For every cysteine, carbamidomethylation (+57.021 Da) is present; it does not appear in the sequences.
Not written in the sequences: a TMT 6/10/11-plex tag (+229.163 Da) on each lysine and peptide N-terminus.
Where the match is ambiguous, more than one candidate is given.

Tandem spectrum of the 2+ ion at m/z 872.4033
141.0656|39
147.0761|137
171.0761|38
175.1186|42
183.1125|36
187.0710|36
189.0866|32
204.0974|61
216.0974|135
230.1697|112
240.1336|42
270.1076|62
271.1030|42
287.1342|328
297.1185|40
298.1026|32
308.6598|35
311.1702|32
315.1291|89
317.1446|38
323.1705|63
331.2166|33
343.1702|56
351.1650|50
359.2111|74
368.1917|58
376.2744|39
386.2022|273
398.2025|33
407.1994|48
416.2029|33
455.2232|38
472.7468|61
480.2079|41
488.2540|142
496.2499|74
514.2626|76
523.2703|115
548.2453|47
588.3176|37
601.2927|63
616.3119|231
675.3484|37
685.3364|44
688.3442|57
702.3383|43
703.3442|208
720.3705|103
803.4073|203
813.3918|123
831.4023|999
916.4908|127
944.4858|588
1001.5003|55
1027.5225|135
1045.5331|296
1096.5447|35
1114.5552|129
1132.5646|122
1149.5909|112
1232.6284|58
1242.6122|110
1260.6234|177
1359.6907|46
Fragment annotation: y1 at 147.0761, y2 at 204.0974, b1 at 359.2111, b2 at 488.2540, b3 at 616.3119, b4 at 703.3442, b5 at 831.4023, b6 at 944.4858, b7 at 1045.5331, b8 at 1132.5646, b9 at 1260.6234, b10 at 1359.6907, y2-NH3 at 187.0710, y3-H3PO4 at 287.1342, y4-H3PO4 at 386.2022, y5-H3PO4 at 514.2626, y6-H3PO4 at 601.2927, y7-H3PO4 at 702.3383, b4-H2O at 685.3364, b5-H2O at 813.3918, b7-H2O at 1027.5225, b8-H2O at 1114.5552, b9-H2O at 1242.6122, a1 at 331.2166, a3 at 588.3176, a4 at 675.3484, a5 at 803.4073, a6 at 916.4908, a9 at 1232.6284, internal TS-H2O at 171.0761, internal TS at 189.0866, internal QS at 216.0974, internal TSQ at 317.1446, cleaved tag at 230.1697
Candidate: EEQSQITSQVT[Phospho]GQ
Confidence: near certain
Close rivals: -
Mods: phosphorylation on T11 | Theoretical neutral mass: 1742.7927 Da | Error: -0.4 ppm | Cleavages seen: 12 of 12 | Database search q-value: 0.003 | Protein: AP-2 complex subunit mu (AP2M1, Q96CW1) | Residues: 146-158

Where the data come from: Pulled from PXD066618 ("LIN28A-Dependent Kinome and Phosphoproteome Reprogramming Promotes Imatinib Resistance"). Sample source (organism): Homo sapiens. Sample details: material: cells; medium: IMDM with GlutaMAX and 10% fetal bovine serum; extract: pSer/pThr phosphopeptides (Ti4+-IMAC). Peptides were generated by digestion with trypsin. Acquired on Q Exactive Plus with HCD.